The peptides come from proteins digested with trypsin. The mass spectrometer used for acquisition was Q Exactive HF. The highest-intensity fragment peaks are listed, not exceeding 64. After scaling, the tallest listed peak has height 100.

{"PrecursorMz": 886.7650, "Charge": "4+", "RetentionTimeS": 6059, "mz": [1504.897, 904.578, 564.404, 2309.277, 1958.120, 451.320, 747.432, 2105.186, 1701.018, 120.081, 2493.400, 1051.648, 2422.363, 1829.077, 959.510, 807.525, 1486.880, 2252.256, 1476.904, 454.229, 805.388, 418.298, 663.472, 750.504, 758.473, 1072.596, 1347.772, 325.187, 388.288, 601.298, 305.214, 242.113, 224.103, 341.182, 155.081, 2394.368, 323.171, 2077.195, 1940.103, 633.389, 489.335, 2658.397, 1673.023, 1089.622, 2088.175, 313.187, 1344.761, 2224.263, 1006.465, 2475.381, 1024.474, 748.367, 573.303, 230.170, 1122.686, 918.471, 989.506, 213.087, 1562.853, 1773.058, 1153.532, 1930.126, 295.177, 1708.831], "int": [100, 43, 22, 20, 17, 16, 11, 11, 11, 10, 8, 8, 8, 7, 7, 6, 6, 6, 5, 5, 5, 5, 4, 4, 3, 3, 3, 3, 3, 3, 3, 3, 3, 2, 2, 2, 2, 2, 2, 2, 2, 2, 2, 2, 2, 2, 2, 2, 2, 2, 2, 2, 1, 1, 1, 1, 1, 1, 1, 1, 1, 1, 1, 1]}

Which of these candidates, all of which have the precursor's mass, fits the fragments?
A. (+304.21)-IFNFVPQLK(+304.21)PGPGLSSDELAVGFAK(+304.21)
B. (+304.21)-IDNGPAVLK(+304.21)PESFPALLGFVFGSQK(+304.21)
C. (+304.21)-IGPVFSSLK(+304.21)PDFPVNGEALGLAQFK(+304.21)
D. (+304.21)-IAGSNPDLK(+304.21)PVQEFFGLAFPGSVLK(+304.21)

It's D: (+304.21)-IAGSNPDLK(+304.21)PVQEFFGLAFPGSVLK(+304.21).

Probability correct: 99%
Fragment assignments:
* 451.320 = y1
* 564.404 = y2
* 663.472 = y3
* 750.504 = y4
* 807.525 = y5
* 904.578 = y6
* 1051.648 = y7
* 1122.686 = y8
* 418.298 = b1
* 489.335 = b2
* 633.389 = b4
* 747.432 = b5
* 959.510 = b7
* 1072.596 = b8
* 1504.897 = b9
* 1701.018 = b11
* 1829.077 = b12
* 1958.120 = b13
* 2105.186 = b14
* 2252.256 = b15
* 2309.277 = b16
* 2422.363 = b17
* 2493.400 = b18
* 1486.880 = b9-H2O
* 1940.103 = b13-H2O
* 2088.175 = b14-NH3
* 2475.381 = b18-H2O
* 1476.904 = a9
* 1673.023 = a11
* 1930.126 = a13
* 2077.195 = a14
* 2224.263 = a15
* 2394.368 = a17
* 155.081 = internal-PG
* 213.087 = internal-PD
* 224.103 = internal-PGS-H2O
* 242.113 = internal-PGS
* 325.187 = internal-PVQ
* 341.182 = internal-PGSV
* 454.229 = internal-PVQE
* 601.298 = internal-PVQEF
* 748.367 = internal-PVQEFF
* 758.473 = internal-PDLK(+304.21)
* 120.081 = Imm-F
* 305.214 = intact tag